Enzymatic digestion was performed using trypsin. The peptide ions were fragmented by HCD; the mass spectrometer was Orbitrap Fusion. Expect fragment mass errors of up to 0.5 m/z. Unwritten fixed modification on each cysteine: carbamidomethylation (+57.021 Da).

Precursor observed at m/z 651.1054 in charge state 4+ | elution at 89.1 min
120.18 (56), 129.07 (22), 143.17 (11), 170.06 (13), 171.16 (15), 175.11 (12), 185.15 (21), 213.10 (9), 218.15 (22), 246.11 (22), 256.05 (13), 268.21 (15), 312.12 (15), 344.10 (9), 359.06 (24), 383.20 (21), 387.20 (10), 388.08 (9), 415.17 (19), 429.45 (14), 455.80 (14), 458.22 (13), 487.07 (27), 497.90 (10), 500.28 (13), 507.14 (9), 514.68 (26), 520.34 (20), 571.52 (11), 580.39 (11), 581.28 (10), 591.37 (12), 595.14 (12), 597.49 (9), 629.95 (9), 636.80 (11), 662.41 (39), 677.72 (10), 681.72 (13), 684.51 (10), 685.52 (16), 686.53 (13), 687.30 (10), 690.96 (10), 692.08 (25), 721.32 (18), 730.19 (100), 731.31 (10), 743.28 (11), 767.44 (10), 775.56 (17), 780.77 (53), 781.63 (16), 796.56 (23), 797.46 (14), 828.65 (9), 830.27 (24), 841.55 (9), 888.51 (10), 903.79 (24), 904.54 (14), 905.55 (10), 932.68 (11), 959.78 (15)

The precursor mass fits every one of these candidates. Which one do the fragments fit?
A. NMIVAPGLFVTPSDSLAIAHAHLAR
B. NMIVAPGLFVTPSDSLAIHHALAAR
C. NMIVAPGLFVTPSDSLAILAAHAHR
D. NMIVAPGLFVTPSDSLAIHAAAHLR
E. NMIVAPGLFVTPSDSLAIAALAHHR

C; NMIVAPGLFVTPSDSLAILAAHAHR.

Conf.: 99%
Matched peaks:
175.11	y1
312.12	y2
383.20	y3
520.34	y4
591.37	y5
662.41	y6
775.56	y7
888.51	y8
681.72	y13(2+)
730.19	y14(2+)
780.77	y15(2+)
903.79	y17(2+)
246.11	b2
458.22	b4
796.56	b8
218.15	a2
120.18	imm. F
797.46	b8 M+1